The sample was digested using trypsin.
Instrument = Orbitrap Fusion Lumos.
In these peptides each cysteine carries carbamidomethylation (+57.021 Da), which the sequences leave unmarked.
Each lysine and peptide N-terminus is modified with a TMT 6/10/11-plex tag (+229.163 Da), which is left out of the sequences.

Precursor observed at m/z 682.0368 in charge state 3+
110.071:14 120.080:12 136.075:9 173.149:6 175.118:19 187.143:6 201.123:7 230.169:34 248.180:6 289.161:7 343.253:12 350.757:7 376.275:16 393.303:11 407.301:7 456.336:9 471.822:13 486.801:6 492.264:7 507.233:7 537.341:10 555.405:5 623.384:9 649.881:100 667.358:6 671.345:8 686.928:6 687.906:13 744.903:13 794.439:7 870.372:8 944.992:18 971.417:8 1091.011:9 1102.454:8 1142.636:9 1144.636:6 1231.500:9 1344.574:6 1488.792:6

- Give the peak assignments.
  175.12: y(1) +R
507.23: y(4) +ACT
870.37: y(7) +AEY
971.42: y(8) +T
1102.45: y(9) +M
1231.50: y(10) +E
1344.57: y(11) +I
350.76: b(2)++ +KL
407.30: b(3)++ +I
471.82: b(4)++ +E
537.34: b(5)++ +M
623.38: b(7)++ +TA
687.91: b(8)++ +E
136.08: immonium Y
230.17: whole tag

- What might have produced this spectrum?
  KLIEMTAEYACTR (99%)

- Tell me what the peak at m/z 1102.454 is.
  The peak at m/z 1102.454 is y(9): the last 9 residues (MTAEYACTR), charge 1+.